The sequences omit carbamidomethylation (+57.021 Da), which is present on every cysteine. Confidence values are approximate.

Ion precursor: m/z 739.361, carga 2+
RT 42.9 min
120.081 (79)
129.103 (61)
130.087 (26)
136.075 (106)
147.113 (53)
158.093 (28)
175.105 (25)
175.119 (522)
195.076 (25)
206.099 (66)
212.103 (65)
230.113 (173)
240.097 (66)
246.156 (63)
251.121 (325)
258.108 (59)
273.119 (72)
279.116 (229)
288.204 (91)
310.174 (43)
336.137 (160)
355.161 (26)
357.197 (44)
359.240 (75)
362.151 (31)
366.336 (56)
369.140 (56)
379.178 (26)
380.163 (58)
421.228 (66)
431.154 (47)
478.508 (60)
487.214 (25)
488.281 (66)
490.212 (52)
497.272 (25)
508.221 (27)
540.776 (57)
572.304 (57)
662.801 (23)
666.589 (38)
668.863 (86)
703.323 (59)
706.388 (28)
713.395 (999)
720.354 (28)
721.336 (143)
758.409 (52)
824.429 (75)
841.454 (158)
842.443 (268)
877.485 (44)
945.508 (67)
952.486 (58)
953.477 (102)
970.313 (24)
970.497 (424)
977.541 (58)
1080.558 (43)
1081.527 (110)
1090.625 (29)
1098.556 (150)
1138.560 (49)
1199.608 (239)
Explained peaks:
175.119 y1 +R
246.156 y2 +A
359.240 y3 +L
488.281 y4 +E
713.395 y6 +PQ
357.197 y6++
841.454 y7 +Q
421.228 y7++
970.497 y8 +Q(+0.98)
1098.556 y9 +Q
1199.608 y10 +T
279.116 b2 +MF
380.163 b3 +T
508.221 b4 +Q
158.093 y1-NH3
824.429 y7-NH3
952.486 y8-H2O
953.477 y8-NH3
1081.527 y9-NH3
540.776 y9-H2O++
362.151 b3-H2O
490.212 b4-H2O
251.121 a2
212.103 TQ-H2O internal
230.113 TQ internal
258.108 QQ(+0.98) internal
355.161 Q(+0.98)QP internal
487.214 TQQ(+0.98)Q internal
120.081 immonium F
Proposed peptide: MFTQQ(+0.98)QPQELAR - 0.80; alternatively MFTQQQ(+0.98)PQELAR - 0.20
Species: Homo sapiens
Neutral mass: 1476.707 Da

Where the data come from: The biological material was derived from Homo sapiens. Conditions of this sample: run type: fraction series; strain: HEK293; material: cells; dose: 25 µg peptide; fraction: 03. Digestion enzyme: trypsin. The spectra were recorded with HCD fragmentation.